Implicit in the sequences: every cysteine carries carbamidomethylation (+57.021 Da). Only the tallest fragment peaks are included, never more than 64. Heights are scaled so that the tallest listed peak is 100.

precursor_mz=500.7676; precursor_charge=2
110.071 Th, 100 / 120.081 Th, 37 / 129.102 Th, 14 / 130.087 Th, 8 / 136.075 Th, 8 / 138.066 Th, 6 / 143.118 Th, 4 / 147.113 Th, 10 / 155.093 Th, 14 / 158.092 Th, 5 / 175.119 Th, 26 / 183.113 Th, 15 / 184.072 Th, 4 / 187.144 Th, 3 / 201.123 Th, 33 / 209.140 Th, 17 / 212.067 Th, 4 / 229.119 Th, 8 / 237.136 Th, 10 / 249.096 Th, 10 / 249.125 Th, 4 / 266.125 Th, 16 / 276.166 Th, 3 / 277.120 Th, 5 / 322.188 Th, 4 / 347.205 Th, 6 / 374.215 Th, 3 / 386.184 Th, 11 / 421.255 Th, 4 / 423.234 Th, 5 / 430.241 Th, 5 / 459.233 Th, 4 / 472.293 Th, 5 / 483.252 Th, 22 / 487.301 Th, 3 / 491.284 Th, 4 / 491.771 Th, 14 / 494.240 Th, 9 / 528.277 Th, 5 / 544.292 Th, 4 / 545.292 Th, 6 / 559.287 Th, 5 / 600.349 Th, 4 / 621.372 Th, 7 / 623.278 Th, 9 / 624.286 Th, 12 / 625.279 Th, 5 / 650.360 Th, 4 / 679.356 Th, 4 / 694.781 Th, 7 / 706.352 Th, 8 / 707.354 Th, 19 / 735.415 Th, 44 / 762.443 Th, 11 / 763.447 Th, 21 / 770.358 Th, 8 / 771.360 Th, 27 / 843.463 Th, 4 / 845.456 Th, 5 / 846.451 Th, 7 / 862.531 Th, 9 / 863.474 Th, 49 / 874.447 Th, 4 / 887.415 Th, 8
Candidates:
  HQNSIVFR, firm
Formula: C44H69N15O12
Monoisotopic mass: 999.5250 Da
Precursor error: -4.4 ppm
Intensity explained: 49%
Residues the ladder does not order: S4-I5
Matched peaks: 110.07 -> Imm-H, 120.08 -> Imm-F, 158.09 -> y1-NH3, 175.12 -> y1, 183.11 -> internal SI-H2O, 201.12 -> internal SI, 249.10 -> b2-NH3, 266.13 -> b2, 322.19 -> y2, 421.26 -> y3, 423.23 -> y7-H2O++, 621.37 -> y5, 679.36 -> b6, 735.42 -> y6, 845.46 -> y7-H2O, 846.45 -> y7-NH3, 863.47 -> y7

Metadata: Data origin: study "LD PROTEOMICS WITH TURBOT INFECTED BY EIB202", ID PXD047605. Species: Scophthalmus maximus. Sample conditions: material: liver lipid droplets; time: 48 hours post-injection; treatment: PBS injection (control). Peptides were generated by digestion with trypsin. The fragmentation method was HCD, and the measurements were made on Q Exactive HF.